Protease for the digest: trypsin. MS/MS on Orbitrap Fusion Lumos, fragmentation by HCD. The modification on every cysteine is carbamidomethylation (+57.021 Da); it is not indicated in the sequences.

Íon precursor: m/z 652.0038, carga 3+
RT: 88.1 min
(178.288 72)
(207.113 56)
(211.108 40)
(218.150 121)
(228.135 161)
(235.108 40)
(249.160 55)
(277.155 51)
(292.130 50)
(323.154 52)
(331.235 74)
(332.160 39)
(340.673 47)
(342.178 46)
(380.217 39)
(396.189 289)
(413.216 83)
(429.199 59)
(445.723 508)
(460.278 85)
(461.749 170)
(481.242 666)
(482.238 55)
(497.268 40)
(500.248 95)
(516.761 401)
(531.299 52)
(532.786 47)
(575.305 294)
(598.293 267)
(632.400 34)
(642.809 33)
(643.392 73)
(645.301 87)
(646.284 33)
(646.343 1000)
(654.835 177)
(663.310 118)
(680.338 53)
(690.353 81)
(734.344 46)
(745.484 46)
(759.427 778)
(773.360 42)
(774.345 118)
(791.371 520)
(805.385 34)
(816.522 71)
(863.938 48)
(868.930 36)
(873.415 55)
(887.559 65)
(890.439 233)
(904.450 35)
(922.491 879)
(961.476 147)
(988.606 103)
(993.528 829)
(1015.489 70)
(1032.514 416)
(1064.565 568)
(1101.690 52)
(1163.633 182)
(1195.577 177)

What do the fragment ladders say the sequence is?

Neutral mass 1952.990 Da (precursor m/z 652.0038, 3+).

y series, C-terminal end first, starting from the mass of water plus a proton (19.018):
y2 218.150: +199.132 = perhaps A + K (order unknown)
y3 331.235: +113.085 = L/I
y4 460.278: +129.043 = E
y5 575.305: +115.027 = D
y6 646.343: +71.038 = A
y7 759.427: +113.084 = L/I
y8 922.491: +163.064 = Y
y9 993.528: +71.037 = A
y10 1064.565: +71.037 = A
y11 1163.633: +99.068 = V
Gap between the last y ion and the whole peptide (MH+): 790.36 = a gap that this step does not resolve

The b series goes from the N-terminus, and its starting value is a proton (1.007):
b2 228.135: +227.128 = perhaps A + R, or L/I + N, or Q + V (order unknown)
b3 342.178: +114.043 = N
b4 413.216: +71.038 = A
b5 500.248: +87.032 = S
b6 663.310: +163.062 = Y
b7 791.371: +128.061 = Q
b8 890.439: +99.068 = V
b9 961.476: +71.037 = A
b10 1032.514: +71.038 = A
b11 1195.577: +163.063 = Y

So far the sequence reads <227.128>NASYQVAAYLADEL<199.132>, with masses in place of the unread parts. Mass does not tell L from I, so L stands for either.

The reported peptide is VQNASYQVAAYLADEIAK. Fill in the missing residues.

227.128 Da is VQ, whose residues add up to 227.127.
199.132 Da is AK, whose residues add up to 199.132.
Calculated mass 1952.984 Da; observed 1952.990 Da.

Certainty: 99%
Fragment matches: 646.343 = y6, 922.491 = y8, 993.528 = y9, 759.427 = y7, 1064.565 = y10, 791.371 = b7, 1032.514 = b10, 575.305 = y5, 396.189 = b4-17, 890.439 = b8, 1163.633 = y11, 1195.577 = b11, 461.749 = y8(2+), 228.135 = b2, 961.476 = b9, 218.150 = y2, 663.310 = b6, 774.345 = b7-17, 500.248 = b5, 645.301 = b6-18, 460.278 = y4, 413.216 = b4, 331.235 = y3, 1015.489 = b10-17, 429.199 = internal-LADE, 207.113 = internal-AY-28, 249.160 = internal-YL-28, 482.238 = b5-18, 873.415 = b8-17, 277.155 = internal-YL, 292.130 = internal-YQ, 863.938 = y16(2+), 532.786 = y10(2+), 342.178 = b3, 773.360 = b7-18, 497.268 = y9(2+), 211.108 = b2-17, 235.108 = internal-AY, 380.217 = y7(2+), 646.284 = b6-17